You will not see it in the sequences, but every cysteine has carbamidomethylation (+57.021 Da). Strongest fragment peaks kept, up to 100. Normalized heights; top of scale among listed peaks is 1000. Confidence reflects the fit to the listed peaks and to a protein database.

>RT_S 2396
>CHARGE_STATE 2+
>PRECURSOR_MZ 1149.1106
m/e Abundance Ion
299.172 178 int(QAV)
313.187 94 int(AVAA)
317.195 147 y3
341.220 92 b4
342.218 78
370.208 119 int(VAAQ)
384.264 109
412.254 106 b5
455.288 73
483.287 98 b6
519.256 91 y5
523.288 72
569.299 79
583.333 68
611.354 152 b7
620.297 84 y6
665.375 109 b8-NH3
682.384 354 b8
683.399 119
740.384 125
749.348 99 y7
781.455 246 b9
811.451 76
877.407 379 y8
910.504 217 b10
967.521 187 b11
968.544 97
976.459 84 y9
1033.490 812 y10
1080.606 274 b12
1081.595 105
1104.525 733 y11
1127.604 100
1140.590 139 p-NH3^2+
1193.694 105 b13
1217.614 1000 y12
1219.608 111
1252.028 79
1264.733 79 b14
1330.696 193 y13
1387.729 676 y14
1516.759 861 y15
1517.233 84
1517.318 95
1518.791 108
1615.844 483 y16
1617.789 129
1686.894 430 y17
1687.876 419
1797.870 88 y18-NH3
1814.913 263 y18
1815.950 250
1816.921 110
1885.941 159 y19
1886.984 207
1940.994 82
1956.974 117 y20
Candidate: LGAVAAQAVEGILAGVQETSDAAR
Certainty: 99%
Calculated mass: 2296.2023 Da
Precursor error: +1.9 ppm
Bonds covered: 17 of 23
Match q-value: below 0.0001
Observed mass: 2296.207 Da

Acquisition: Biological source: Myxococcus xanthus DK 1622. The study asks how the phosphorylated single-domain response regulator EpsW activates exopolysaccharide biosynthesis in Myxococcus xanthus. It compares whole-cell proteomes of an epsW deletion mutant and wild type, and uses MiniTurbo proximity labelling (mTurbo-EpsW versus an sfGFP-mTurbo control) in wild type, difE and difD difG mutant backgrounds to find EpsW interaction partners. Experimental condition: strain: DK1622 background; material: cells. enzyme=trypsin. MS instrument: Orbitrap Exploris 480 | fragmentation: HCD.